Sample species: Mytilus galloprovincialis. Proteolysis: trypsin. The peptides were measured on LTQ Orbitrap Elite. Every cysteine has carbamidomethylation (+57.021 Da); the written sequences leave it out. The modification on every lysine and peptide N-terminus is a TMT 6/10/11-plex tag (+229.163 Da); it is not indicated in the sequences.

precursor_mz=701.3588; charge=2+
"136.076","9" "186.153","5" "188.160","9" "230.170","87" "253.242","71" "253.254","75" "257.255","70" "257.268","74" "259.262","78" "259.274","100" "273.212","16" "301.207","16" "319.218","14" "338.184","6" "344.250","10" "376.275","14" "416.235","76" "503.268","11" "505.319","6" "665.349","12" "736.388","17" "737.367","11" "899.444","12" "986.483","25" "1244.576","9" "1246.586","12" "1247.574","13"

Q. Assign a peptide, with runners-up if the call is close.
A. {"AN[Deamidated]SYACEK": "high"}

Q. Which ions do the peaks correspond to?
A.
mz,ion
376.275,y1
505.319,y2
665.349,y3
736.388,y4
899.444,y5
986.483,y6
301.207,b1
416.235,b2
503.268,b3
737.367,b5
273.212,a1
136.076,imm. Y
230.170,tag ion

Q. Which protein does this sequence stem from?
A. Perilipin-2 (MGAL_10B009849, A0A8B6C3Q2), residues 86 to 93.

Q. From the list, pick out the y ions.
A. y1, y2, y3, y4, y5 and y6.